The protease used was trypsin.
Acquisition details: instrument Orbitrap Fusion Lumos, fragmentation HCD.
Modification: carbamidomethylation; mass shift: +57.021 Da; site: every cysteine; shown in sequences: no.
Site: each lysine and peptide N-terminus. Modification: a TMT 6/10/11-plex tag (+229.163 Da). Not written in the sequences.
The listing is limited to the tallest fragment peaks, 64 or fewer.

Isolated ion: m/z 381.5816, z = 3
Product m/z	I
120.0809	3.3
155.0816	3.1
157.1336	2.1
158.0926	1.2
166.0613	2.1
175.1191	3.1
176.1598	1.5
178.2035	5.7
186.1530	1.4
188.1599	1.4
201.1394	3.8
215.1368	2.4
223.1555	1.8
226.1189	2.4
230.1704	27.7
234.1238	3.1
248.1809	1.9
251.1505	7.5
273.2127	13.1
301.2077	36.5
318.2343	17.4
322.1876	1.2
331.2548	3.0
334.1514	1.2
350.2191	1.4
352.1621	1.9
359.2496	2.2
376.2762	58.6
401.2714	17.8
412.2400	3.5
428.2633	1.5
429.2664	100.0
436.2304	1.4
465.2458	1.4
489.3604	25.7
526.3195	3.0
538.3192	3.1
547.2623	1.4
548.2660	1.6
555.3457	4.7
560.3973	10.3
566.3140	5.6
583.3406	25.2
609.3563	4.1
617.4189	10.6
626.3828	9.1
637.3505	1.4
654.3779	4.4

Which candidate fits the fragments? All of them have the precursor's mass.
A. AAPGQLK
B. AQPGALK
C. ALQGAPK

Answer: B, AQPGALK. Tally of matched b and y ions: 6 for A, 9 for B and 2 for C.

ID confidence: confident
Peak labels:
155.08 internal PG
226.12 internal QP
230.17 tag ion
273.21 a1
301.21 b1
359.25 y1-NH3
376.28 y1
401.27 a2
412.24 b2-NH3
429.27 b2
489.36 y2
526.32 b3
555.35 a4
560.40 y3
566.31 b4-NH3
583.34 b4
617.42 y4
626.38 a5
637.35 b5-NH3
654.38 b5